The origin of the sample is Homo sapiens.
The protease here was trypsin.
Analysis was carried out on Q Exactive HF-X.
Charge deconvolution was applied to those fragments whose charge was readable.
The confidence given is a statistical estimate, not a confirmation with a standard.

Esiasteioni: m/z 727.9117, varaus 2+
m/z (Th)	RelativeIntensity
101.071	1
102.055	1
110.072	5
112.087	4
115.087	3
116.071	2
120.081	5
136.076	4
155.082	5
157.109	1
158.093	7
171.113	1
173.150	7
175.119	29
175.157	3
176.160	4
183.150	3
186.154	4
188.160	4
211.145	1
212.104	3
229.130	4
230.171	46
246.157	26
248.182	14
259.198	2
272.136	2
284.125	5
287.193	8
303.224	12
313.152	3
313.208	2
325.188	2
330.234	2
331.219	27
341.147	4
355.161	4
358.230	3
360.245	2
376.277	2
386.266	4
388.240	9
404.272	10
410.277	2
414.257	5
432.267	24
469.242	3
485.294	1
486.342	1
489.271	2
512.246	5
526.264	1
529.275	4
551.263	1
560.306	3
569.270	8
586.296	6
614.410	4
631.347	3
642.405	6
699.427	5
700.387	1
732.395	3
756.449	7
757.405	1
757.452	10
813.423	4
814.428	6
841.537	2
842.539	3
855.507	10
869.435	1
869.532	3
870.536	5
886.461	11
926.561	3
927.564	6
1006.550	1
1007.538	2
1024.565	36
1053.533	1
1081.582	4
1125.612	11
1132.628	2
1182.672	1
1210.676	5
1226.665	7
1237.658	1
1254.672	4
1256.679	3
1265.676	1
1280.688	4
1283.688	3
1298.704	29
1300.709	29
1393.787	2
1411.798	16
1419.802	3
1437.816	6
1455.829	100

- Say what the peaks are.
    175.119 y1
  246.157 y2
  529.275 y5
  586.296 y6
  813.423 y9
  331.219 b1
  432.267 b2
  642.405 b4
  699.427 b5
  756.449 b6
  869.532 b7
  926.561 b8
  157.109 y1-H2O
  158.093 y1-NH3
  229.130 y2-NH3
  512.246 y5-NH3
  569.270 y6-NH3
  414.257 b2-H2O
  303.224 a1
  404.272 a2
  614.410 a4
  841.537 a7
  212.104 int(GPG)
  284.125 int(PGE)
  325.188 int(PLGG)
  341.147 int(GPGE)
  355.161 int(PGEA)
  102.055 imm. E
  112.087 imm. R-NH3
  230.171 cleaved tag

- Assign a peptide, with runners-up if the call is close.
  1. (tmt)-TTPLGGLGPGEAR: 0.99